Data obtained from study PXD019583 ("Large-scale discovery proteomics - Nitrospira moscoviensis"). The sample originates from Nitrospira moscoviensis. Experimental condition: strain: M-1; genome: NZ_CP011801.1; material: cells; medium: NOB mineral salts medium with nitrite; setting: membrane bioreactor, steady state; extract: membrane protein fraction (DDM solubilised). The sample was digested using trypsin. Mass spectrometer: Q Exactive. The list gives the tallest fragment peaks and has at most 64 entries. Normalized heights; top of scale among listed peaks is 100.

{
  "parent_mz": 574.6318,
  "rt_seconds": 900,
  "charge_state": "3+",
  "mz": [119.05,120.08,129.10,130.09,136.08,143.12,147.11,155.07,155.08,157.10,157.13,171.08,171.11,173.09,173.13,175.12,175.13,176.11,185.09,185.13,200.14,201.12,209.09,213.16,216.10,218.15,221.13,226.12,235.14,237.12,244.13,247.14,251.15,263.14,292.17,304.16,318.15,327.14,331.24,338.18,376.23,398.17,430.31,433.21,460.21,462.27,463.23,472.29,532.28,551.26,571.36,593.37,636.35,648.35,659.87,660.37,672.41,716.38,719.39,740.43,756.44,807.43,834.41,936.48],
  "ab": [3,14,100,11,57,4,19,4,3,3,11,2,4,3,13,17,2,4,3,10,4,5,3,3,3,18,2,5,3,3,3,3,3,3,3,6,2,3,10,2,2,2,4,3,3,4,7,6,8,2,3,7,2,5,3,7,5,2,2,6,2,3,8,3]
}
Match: YKDDKTNTYYVLAK
ID confidence: secure, 99%
Elemental formula: C79H120N18O25; Share of listed intensity explained: 52%; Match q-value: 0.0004; Organism: Nitrospira moscoviensis; Neutral mass: 1720.874 Da
Fragment annotation: 129.10 -> y1-H2O | 130.09 -> y1-NH3 | 136.08 -> Imm-Y | 147.11 -> y1 | 200.14 -> y2-H2O | 201.12 -> y2-NH3 | 218.15 -> y2 | 292.17 -> b2 | 331.24 -> y3 | 376.23 -> int. YVL | 430.31 -> y4 | 433.21 -> b7²⁺ | 460.21 -> int. DDKT | 593.37 -> y5 | 756.44 -> y6